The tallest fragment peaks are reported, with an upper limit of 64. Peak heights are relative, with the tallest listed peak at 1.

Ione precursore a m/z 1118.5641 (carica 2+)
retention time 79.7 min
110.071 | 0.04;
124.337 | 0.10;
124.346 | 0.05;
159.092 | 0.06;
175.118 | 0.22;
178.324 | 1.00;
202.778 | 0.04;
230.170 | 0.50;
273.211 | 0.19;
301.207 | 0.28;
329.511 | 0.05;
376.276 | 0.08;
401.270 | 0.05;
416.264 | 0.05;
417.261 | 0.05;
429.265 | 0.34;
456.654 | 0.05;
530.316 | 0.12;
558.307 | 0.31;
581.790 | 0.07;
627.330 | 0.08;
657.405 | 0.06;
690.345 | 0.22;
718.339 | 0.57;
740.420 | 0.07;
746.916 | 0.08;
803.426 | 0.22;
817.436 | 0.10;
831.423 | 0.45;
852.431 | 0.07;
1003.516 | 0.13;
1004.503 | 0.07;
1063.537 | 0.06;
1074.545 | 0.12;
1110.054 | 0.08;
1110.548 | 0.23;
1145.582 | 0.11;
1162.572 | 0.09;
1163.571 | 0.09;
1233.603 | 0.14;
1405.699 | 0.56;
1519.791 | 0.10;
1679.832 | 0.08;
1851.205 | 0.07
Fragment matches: y1 at 175.118; y4 at 416.264; y6 at 657.405; y7 at 817.436; y8 at 1003.516; y9 at 1074.545; y10 at 1145.582; y12 at 1405.699; b1 at 301.207; b2 at 429.265; b3 at 558.307; b4 at 718.339; b5 at 831.423; b8 at 1162.572; b9 at 1233.603; a1 at 273.211; a2 at 401.270; a3 at 530.316; a4 at 690.345; a5 at 803.426; p-NH3 2+ at 1110.054; immonium W at 159.092; tag ion at 230.170; b8 isotope at 1163.571
Possible peptides:
* [+229.1629]-AQEC[+57.0215]LPYAAWC[+57.0215]QLAVAR, 99%
Modifications: a TMT 6/10/11-plex tag on the N-terminus, carbamidomethylation on C4 and carbamidomethylation on C11
Calculated mass: 2235.1132 Da
Precursor error: +0.2 ppm
Explained intensity: 68%
Backbone bonds with an ion: 12 of 16
Source protein: 40-kDa huntingtin-associated protein (F8A1, P23610)
Species: Homo sapiens
Neutral mass: 2235.114 Da

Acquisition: The sample under study is from Homo sapiens. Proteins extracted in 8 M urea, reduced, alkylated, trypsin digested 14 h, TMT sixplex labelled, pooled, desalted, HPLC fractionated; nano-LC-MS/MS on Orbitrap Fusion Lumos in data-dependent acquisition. The sample: material: cultured cells. The protease here was trypsin. Instrument = Orbitrap Fusion Lumos; fragmentation = HCD.